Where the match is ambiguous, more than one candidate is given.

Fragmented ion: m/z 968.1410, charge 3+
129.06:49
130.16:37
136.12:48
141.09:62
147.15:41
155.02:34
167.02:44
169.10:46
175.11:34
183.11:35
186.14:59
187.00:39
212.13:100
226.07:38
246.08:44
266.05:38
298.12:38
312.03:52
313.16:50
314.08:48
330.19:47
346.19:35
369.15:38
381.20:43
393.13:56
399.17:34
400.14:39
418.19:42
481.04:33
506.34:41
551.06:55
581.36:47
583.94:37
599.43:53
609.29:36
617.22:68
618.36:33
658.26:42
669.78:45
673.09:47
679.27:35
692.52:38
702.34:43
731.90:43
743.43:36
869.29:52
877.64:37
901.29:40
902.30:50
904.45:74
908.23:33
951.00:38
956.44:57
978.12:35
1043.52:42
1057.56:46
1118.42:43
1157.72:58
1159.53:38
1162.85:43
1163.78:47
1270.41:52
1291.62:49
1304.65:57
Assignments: y1 147.15, y2 246.08, y3 393.13, y4 506.34, y7 869.29, y8 956.44, y9 1043.52, y10 1157.72, y11 1304.65, y12²⁺ 702.34, y18²⁺ 1057.56, y20²⁺ 1162.85, y1-H2O 129.06
Call: SVPNT[+79.9663]PLRPNQQSVFNSSFSELFVK
Certainty: 80%
Close rivals: SVPNTPLRPNQQS[+79.9663]VFNSSFSELFVK (10%); S[+79.9663]VPNTPLRPNQQSVFNSSFSELFVK (5%)
Measured neutral mass: 2901.401 Da

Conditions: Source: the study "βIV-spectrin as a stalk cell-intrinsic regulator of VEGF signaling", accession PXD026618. Biological source: Mus musculus. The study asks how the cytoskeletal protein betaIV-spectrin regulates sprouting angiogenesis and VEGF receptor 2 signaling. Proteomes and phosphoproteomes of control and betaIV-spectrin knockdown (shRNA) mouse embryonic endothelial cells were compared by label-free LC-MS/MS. Recorded for this sample: material: endothelial cells. The instrument used was Orbitrap Fusion Lumos. MS2 resolution: low (0.5 m/z tolerance).